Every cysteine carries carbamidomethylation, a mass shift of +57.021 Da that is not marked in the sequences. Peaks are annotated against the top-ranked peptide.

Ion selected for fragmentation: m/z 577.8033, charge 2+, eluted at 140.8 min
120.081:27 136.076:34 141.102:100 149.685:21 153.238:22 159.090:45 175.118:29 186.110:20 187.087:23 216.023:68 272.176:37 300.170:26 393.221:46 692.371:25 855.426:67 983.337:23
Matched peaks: 120.08 -> imm(F); 136.08 -> imm(Y); 159.09 -> imm(W); 175.12 -> y(1); 272.18 -> a(2); 300.17 -> b(2); 393.22 -> y(3); 692.37 -> y(6); 855.43 -> y(7)
Putative peptide: IWYIADAFR
Probability: 99%
Modifications: none
Chemical formula: C57H79N13O13
Bond coverage: 4 of 8
Source protein: Carbamoyl phosphate synthase large chain (carB, B4F2U1)
Position in protein: 436-444
Protein's organism: Proteus mirabilis
Measured neutral mass: 1153.592 Da
Order not shown by the fragments: I1-W2, I4-D6, A7-F8

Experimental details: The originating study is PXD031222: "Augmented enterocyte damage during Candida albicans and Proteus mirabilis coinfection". The study covers Candida albicans and Proteus mirabilis HI4320. Sample conditions: strain: HI4320; medium: KBM cell culture medium; treatment: none (unconditioned medium); time: 5 h. The proteins were cleaved with trypsin. Which instrument? Q Exactive HF.